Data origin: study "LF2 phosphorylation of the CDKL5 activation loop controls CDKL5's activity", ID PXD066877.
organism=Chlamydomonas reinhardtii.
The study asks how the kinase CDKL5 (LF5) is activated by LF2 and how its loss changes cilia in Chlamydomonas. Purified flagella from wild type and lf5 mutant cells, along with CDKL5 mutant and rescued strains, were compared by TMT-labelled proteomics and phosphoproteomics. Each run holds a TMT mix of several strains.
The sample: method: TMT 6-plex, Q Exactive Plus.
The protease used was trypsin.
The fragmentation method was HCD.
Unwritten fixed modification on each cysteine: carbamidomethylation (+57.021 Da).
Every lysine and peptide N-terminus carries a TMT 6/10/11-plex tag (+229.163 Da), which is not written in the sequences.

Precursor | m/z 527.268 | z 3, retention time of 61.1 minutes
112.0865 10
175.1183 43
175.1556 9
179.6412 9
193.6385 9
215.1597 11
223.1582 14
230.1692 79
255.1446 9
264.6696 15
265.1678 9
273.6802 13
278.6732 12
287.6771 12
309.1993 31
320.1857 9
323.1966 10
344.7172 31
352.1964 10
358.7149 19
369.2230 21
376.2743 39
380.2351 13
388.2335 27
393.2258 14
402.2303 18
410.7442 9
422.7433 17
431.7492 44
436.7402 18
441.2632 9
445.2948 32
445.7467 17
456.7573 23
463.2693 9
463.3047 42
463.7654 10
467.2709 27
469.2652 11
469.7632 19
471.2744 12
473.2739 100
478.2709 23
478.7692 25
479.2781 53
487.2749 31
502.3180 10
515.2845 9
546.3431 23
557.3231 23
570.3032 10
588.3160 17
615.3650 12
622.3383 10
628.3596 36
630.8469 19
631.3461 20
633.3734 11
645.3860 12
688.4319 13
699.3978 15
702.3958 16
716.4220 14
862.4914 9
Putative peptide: RSTAAS[+79.9663]SM[+15.9949]SK (tentative); else RSTAASS[+79.9663]M[+15.9949]SK (tentative)
Fragment matches for the first candidate:
ion	m/z
imm R-NH3	112.0865
b(1)++	193.6385
cleaved tag	230.1692
b(3)-H2O++	278.6732
b(3)++	287.6771
b(4)++	323.1966
b(5)++	358.7149
y(1)	376.2743
b(6)-H3PO4++	393.2258
b(7)-H3PO4++	436.7402
y(2)-H2O	445.2948
y(2)	463.3047
y(3)-CH4SO	546.3431
b(3)-NH3	557.3231
b(4)-NH3	628.3596
y(4)-CH4SO	633.3734
b(4)	645.3860
a(5)	688.4319
b(5)-NH3	699.3978
b(5)	716.4220